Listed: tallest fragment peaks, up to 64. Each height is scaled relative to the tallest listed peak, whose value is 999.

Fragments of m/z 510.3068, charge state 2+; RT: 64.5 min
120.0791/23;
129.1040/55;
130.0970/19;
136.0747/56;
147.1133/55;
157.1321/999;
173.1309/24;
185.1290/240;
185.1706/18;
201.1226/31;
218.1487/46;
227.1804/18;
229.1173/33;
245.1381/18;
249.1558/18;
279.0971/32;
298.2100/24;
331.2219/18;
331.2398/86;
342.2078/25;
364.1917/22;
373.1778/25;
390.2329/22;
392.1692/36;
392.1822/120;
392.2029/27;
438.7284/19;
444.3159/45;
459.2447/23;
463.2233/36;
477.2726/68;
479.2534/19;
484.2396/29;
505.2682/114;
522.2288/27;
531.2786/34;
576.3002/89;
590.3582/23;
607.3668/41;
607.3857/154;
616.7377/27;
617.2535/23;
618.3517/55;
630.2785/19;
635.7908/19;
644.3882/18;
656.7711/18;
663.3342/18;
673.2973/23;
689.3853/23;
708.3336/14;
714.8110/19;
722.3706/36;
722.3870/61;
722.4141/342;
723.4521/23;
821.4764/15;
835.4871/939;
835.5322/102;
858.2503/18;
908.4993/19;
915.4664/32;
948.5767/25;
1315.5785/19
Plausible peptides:
#1 AILDYILAK (prob. 0.99)
Elemental formula: C49H82N10O13 | Monoisotopic mass: 1018.6063 Da | Mass error: -7.1 ppm | Cleavages seen: 8 of 8 | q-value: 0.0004 | Residues the ladder does not order: none
Ion assignments: 136.0747 Imm-Y | 147.1133 y_1+ | 157.1321 a_2+ | 185.1290 b_2+ | 201.1226 y_2-NH3+ | 218.1487 y_2+ | 229.1173 int LD | 279.0971 int DY | 298.2100 b_3+ | 331.2398 y_3+ | 392.1822 int LDY | 444.3159 y_4+ | 505.2682 int ILDY | 576.3002 b_5+ | 590.3582 y_5-NH3+ | 607.3857 y_5+ | 689.3853 b_6+ | 722.4141 y_6+ | 835.4871 y_7+ | 948.5767 y_8+

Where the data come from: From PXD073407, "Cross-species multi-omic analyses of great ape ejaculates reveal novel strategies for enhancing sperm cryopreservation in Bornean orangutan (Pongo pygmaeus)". Organisms in this study: Pan troglodytes and Pongo pygmaeus. The peptides result from digestion with trypsin. MS/MS acquired on Orbitrap Fusion.